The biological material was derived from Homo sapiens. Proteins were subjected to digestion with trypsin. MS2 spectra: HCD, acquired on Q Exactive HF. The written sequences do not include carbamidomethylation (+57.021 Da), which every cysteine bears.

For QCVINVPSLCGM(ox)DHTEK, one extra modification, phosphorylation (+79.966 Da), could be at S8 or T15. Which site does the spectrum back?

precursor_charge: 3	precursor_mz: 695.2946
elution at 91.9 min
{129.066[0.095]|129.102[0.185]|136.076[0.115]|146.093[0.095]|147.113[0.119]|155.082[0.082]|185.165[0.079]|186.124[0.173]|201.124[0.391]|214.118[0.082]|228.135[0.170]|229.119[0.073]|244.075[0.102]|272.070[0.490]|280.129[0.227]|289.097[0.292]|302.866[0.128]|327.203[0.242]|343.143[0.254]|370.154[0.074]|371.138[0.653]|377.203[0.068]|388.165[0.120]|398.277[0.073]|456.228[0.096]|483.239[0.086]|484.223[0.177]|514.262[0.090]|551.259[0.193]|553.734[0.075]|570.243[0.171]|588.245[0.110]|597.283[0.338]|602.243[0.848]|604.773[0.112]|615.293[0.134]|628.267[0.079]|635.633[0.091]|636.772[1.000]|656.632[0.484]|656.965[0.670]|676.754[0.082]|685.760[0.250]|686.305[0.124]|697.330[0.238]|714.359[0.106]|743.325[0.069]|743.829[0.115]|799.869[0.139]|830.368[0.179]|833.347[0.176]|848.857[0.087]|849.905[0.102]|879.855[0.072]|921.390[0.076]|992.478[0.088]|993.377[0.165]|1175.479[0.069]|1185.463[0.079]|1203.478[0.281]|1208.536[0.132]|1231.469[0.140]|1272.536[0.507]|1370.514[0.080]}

The ion evidence from y4 at 514.262, y7 at 833.347 and y8 at 993.377 matches a modified S8 and not a modification on T15. The modification lies on S8, hence QCVINVPS(ph)LCGM(ox)DHTEK.

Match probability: 99%
Ion assignments: y1-18 = 129.102, y1 = 147.113, int NV-28 = 186.124, int NV = 214.118, int IN = 228.135, b2-17 = 272.070, b2 = 289.097, int VIN = 327.203, b3-18 = 370.154, b3-17 = 371.138, y3 = 377.203, b3 = 388.165, b4-18 = 483.239, b4-17 = 484.223, y4 = 514.262, y9(2+) = 553.734, y10-98(2+) = 588.245, b5-18 = 597.283, b5 = 615.293, y11-98(2+) = 636.772, y11-18(2+) = 676.754, y11(2+) = 685.760, y12-98(2+) = 686.305, b6-17 = 697.330, b6 = 714.359, y13-98(2+) = 743.325, y13-98(2+) isotope = 743.829, y14-98(2+) = 799.869, y7 = 833.347, y14(2+) = 848.857, y8 = 993.377, y10-98 = 1175.479, y11-98 = 1272.536, y11 = 1370.514